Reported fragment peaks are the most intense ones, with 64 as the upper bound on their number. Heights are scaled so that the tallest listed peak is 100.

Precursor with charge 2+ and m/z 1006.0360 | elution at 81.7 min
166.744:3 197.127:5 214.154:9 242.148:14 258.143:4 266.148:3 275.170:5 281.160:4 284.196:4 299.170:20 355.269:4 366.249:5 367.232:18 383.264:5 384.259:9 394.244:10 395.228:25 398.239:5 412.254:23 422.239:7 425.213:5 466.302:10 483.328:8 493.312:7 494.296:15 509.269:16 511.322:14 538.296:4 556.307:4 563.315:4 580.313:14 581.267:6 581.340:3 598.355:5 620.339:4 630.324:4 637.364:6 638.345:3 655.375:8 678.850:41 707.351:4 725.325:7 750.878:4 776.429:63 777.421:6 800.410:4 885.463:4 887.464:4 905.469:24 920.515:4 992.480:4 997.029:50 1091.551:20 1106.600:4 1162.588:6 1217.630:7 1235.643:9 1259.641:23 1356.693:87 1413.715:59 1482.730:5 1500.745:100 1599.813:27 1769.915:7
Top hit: QLGLVSGPPAWEPVASFQK
Probability: 99%
Formula: C94H143N23O26 | Mass error: -0.0 ppm | Backbone bonds with an ion: 15 of 18 | Order taken from the database: Q1-L2, P13-V14, Q18-K19
Ion assignments: y2 = 275.170, y3 = 422.239, y4 = 509.269, y5 = 580.313, y7 = 776.429, y8 = 905.469, y9 = 1091.551, y10 = 1162.588, y11 = 1259.641, y11++ = 630.324, y12 = 1356.693, y12++ = 678.850, y13 = 1413.715, y14 = 1500.745, y14++ = 750.878, y15 = 1599.813, y15++ = 800.410, y17 = 1769.915, y17++ = 885.463, b2 = 242.148, b3 = 299.170, b4 = 412.254, b5 = 511.322, b6 = 598.355, b7 = 655.375, b10 = 920.515, b11 = 1106.600, b12 = 1235.643, y2-NH3 = 258.143, y8-H2O = 887.464, y14-H2O = 1482.730, b3-H2O = 281.160, b4-H2O = 394.244, b4-NH3 = 395.228, b5-H2O = 493.312, b5-NH3 = 494.296, b7-H2O = 637.364, b7-NH3 = 638.345, b12-H2O = 1217.630, a2 = 214.154, a4 = 384.259, a5 = 483.328, precursor-H2O++ = 997.029, internal PV = 197.127, internal PPA = 266.148, internal LGL = 284.196, internal LGLV = 383.264, internal PPAWE = 581.267

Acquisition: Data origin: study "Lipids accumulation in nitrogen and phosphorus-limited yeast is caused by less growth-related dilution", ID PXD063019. The study covers Yarrowia lipolytica and Rhodotorula toruloides. Recorded for this sample: strain: IFO0880; material: cells; method: label-free data-dependent acquisition, Orbitrap Fusion Lumos. Enzyme used for proteolysis: trypsin. How were the ions fragmented? By HCD.